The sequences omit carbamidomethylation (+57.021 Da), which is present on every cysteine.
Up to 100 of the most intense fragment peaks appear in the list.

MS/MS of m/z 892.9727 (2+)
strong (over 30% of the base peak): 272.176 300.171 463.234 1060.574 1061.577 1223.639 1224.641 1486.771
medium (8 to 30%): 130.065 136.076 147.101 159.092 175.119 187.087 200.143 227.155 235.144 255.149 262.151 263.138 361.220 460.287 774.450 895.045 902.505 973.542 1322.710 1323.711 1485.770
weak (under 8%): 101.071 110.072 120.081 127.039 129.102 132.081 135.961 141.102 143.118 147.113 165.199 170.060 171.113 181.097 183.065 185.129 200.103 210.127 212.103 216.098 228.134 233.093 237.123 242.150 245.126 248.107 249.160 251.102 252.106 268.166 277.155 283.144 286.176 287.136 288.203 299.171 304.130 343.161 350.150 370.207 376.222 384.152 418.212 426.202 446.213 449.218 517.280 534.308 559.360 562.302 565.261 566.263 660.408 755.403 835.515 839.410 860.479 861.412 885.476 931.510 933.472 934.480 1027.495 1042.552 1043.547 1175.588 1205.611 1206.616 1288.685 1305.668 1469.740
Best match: WIYVYSAQNTVVVSR
Estimated confidence: confident
Molecular formula: C83H125N21O23 | Theoretical neutral mass: 1783.9257 Da | Mass error: +2.9 ppm | Share of listed intensity explained: 68% | Backbone bonds with an ion: 13 of 14 | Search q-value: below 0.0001
Peak identities: 101.071 [immonium Q] | 136.076 [immonium Y] | 159.092 [immonium W] | 175.119 [y(1)] | 200.103 [int(AQ)] | 216.098 [int(NT)] | 233.093 [int(YS-H2O)] | 235.144 [int(YV-CO)] | 245.126 [y(2)-NH3] | 249.160 [int(IY-CO)] | 251.102 [int(YS)] | 262.151 [y(2)] | 263.138 [int(YV)] | 268.166 [int(VVS-H2O)] | 272.176 [a(2)] | 277.155 [int(IY)] | 286.176 [int(VVS)] | 287.136 [int(SAQ)] | 300.171 [b(2)] | 361.220 [y(3)] | 376.222 [int(IYV)] | 426.202 [int(YVY)] | 460.287 [y(4)] | 463.234 [b(3)] | 534.308 [a(4)] | 559.360 [y(5)] | 562.302 [b(4)] | 660.408 [y(6)] | 774.450 [y(7)] | 885.476 [y(8)-NH3] | 902.505 [y(8)] | 973.542 [y(9)] | 1043.547 [y(10)-NH3] | 1060.574 [y(10)] | 1061.577 [y(10) 13C] | 1206.616 [y(11)-NH3] | 1223.639 [y(11)] | 1224.641 [y(11) 13C] | 1322.710 [y(12)] | 1485.770 [y(13)]

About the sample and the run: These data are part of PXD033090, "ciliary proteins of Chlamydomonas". Organism(s): Chlamydomonas reinhardtii. The sample: strain: 21gr (CC-1690, mt+); genotype: wild type; material: cilia. Protease used: trypsin. Fragmentation: HCD; instrument: Q Exactive HF.